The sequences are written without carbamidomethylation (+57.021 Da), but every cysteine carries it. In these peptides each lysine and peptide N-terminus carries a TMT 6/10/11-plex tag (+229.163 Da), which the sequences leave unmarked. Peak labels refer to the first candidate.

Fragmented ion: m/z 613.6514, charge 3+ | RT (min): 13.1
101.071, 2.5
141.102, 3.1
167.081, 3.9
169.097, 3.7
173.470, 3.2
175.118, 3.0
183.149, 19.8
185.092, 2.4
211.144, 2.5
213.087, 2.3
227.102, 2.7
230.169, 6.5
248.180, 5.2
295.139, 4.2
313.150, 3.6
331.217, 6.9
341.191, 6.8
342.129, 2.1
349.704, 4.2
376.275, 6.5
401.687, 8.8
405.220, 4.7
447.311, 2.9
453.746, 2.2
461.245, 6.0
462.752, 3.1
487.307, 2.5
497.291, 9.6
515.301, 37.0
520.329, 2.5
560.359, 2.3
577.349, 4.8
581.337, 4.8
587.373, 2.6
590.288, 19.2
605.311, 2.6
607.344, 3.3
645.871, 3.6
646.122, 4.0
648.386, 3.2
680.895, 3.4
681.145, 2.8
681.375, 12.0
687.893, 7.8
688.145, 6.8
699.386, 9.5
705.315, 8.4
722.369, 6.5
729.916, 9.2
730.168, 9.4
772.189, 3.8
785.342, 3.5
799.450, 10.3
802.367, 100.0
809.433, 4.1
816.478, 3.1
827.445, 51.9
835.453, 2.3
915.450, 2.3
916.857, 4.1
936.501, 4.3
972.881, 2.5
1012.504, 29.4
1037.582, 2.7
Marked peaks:
175.12: y1
461.25: y4
590.29: y5
705.32: y6
802.37: y7
401.69: y7^2
915.45: y8
1012.50: y9
331.22: b1
515.30: b3
699.39: b5
827.45: b6
1037.58: b8
785.34: y7-NH3
497.29: b3-H2O
681.38: b5-H2O
809.43: b6-H2O
487.31: a3
799.45: a6
167.08: int PS-H2O
183.15: int PI-CO
185.09: int PS
211.14: int PI
213.09: int PD
295.14: int PSQ-H2O
313.15: int PSQ
342.13: int PDE
101.07: imm Q
230.17: tag ion
Best hit: TPSPSQPIPDEASQR
How sure: very strong
Mods: only the fixed ones
Calculated mass: 1837.9373 Da
Intensity explained: 72%
Cleavages seen: 10 of 14
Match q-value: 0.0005
Source protein: Sec39 domain-containing protein (CTHT_0065010, G0SG47)
Protein positions: 564-578
Species: Chaetomium thermophilum
Measured neutral mass: 1837.932 Da
Order taken from the database: P2-S3, P4-S5, A12-Q14

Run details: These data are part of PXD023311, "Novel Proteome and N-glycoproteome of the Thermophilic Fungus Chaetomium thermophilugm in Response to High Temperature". The biological material was derived from Thermochaetoides thermophila. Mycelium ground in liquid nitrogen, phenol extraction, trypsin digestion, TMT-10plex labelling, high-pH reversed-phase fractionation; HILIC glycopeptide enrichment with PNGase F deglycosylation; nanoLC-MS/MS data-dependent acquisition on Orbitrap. Sample details: strain: CGMCC 3.17990; material: mycelium; medium: CCM medium; time: 3 days growth; temperature: 30, 50 and 55 °C mixed in one TMT set; fraction: 8. Peptides were produced with trypsin as the protease. MS/MS on Q Exactive Plus, fragmentation by HCD.